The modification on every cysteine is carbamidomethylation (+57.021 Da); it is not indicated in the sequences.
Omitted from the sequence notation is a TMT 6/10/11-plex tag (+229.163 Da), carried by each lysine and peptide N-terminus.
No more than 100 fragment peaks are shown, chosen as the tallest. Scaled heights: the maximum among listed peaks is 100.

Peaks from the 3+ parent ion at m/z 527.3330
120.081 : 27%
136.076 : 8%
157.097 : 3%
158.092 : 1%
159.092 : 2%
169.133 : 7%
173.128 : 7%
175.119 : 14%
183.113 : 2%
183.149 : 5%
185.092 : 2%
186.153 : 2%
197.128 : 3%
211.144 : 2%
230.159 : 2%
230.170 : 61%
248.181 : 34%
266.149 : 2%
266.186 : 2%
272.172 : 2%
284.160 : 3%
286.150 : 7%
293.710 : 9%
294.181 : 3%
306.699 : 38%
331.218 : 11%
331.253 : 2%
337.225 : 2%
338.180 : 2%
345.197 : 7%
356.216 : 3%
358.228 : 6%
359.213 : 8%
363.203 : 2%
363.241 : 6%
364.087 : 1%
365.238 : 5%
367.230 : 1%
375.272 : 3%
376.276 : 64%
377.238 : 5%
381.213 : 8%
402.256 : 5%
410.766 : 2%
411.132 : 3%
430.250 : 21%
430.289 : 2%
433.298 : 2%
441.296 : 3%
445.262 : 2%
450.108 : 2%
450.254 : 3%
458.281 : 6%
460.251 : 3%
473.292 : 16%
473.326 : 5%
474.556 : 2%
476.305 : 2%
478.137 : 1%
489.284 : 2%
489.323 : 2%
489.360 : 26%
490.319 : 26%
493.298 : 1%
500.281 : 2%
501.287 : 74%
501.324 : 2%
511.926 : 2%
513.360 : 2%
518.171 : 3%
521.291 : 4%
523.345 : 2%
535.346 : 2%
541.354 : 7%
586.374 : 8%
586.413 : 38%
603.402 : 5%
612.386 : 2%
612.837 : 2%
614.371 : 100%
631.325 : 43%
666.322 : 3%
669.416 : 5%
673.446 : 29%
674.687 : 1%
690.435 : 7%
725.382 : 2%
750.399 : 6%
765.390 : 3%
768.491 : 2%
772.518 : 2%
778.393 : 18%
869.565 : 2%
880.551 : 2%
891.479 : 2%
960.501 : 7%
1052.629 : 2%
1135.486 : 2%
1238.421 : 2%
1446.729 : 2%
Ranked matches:
1) EAALPPVSPLK (confidence 0.99)
PTMs: only the fixed ones | Molecular formula: C68[13C]8H128N14[15N]2O19 | Calculated monoisotopic mass: 1578.9751 Da | Mass error: +1.3 ppm | Share of listed intensity explained: 56% | Bond coverage: 10 of 10 | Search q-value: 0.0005 | Organism: Homo sapiens | Precursor neutral mass: 1578.977 Da | Residues whose order the peaks leave open: none
Peak identities:
376.276: y1 +K
489.360: y2 +L
586.413: y3 +P
293.710: y3++
673.446: y4 +S
337.225: y4++
772.518: y5 +V
869.565: y6 +P
359.213: b1 +E
430.250: b2 +A
501.287: b3 +A
614.371: b4 +L
331.218: a1
402.256: a2
473.292: a3
586.374: a4
157.097: internal-SP-CO
169.133: internal-PV-CO
183.149: internal-LP-CO
185.092: internal-SP
197.128: internal-PV
211.144: internal-LP
266.149: internal-PVS-H2O
284.160: internal-PVS
294.181: internal-PPV
381.213: internal-PPVS
230.170: cleaved tag

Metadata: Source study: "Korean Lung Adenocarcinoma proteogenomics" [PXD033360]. Material from Homo sapiens was analysed. Conditions of this sample: material: lung tissue; clinical group: never-smoker lung adenocarcinoma without EGFR or ALK alteration; extract: tryptic peptides, high-pH reversed-phase fraction, global proteome; fraction: 6. Enzyme: trypsin. The spectra come from Q Exactive, and fragmentation was by HCD.